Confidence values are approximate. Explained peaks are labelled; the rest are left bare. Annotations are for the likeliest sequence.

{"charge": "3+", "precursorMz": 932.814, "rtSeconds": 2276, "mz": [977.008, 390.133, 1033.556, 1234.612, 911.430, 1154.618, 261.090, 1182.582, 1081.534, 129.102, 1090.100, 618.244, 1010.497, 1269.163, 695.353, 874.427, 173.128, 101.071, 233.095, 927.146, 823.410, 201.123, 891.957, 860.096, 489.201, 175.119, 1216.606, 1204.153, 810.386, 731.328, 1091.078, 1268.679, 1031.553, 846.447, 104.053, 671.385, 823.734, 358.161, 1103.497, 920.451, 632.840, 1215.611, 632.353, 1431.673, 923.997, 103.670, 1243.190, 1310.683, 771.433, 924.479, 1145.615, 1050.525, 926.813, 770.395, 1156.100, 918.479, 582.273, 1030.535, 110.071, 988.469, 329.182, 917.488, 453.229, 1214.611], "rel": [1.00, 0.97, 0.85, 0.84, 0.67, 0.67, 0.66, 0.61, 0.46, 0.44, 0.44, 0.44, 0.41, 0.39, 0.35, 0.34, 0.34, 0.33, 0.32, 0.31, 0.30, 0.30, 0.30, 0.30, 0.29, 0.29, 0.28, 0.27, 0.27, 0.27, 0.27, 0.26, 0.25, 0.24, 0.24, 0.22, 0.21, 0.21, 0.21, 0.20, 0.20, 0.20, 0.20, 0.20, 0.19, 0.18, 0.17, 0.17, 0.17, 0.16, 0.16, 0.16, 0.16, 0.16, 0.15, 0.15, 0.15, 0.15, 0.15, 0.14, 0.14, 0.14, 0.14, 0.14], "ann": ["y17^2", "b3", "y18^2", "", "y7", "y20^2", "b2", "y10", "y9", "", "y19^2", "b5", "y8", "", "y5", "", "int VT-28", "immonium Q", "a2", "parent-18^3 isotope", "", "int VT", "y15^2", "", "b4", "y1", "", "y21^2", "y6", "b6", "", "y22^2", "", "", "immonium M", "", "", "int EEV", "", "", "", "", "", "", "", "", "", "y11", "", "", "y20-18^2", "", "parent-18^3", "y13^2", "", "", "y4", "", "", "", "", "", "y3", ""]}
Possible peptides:
1. MEEVEIIGIKDTQKTAVTDIEMFR	secure
Mods: none; Chemical formula: C121H202N30O41S2; Calculated monoisotopic mass: 2795.4085 Da; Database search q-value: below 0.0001; Taxon: Akkermansia muciniphila; Residues the ladder does not order: M1-E2, G8-I9, K10-D11, T12-Q13, M22-F23

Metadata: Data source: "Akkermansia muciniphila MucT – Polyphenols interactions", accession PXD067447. Taxon: Akkermansia muciniphila ATCC BAA-835. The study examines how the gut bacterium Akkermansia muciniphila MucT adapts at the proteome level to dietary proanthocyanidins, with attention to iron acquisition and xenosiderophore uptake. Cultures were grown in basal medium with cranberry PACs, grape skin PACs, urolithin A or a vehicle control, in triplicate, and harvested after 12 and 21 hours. Conditions of this sample: strain: MucT (ATCC BAA-835); material: cells; medium: basal medium; treatment: vehicle control; time: 21 h. Proteins were proteolysed with trypsin. The fragmentation method was HCD, and the measurements were made on Orbitrap Exploris 480.